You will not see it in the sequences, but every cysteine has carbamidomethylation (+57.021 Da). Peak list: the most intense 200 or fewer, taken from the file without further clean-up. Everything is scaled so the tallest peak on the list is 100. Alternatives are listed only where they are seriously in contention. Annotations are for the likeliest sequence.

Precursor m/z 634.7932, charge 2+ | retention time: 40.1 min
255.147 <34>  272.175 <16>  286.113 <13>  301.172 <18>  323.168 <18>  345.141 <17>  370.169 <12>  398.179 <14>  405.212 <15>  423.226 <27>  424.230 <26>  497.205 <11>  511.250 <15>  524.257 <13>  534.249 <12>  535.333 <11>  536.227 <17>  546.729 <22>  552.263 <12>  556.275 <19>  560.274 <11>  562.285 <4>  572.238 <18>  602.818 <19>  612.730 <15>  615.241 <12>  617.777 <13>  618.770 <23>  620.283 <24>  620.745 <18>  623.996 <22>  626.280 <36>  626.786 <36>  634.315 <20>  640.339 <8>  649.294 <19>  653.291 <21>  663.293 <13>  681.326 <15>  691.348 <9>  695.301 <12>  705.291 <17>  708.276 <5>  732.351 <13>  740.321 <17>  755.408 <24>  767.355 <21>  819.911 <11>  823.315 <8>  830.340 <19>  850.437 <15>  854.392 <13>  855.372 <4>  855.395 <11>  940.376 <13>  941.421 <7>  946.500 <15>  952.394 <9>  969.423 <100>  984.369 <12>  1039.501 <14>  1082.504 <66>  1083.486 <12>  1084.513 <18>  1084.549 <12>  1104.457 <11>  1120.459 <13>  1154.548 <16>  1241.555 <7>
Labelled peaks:
423.226 → y3 +EFK
552.263 → y4 +E
767.355 → y6 +SQ
854.392 → y7 +S
969.423 → y8 +D
1082.504 → y9 +I
405.212 → y3-H2O
663.293 → y5-NH3
952.394 → y8-NH3
1104.457 → b9-H2O
272.175 → a2
626.280 → p-NH3^2
345.141 → internal SQE
626.786 → p-NH3^2 M+1
855.395 → y7 M+1
Possible identities:
#1 WIDSSQEEFK (very strong)
Molecular formula: C57H81N13O20
Theoretical neutral mass: 1267.5721 Da
Share of listed intensity explained: 33%
Cleavages seen: 6 of 9
Residues the ladder does not order: S5-Q6, E8-K10

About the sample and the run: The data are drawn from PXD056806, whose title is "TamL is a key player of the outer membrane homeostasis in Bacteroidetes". Origin (species): Flavobacterium johnsoniae. Recorded for this sample: medium: CYE medium. Digestion protease: trypsin. MS instrument: timsTOF Pro.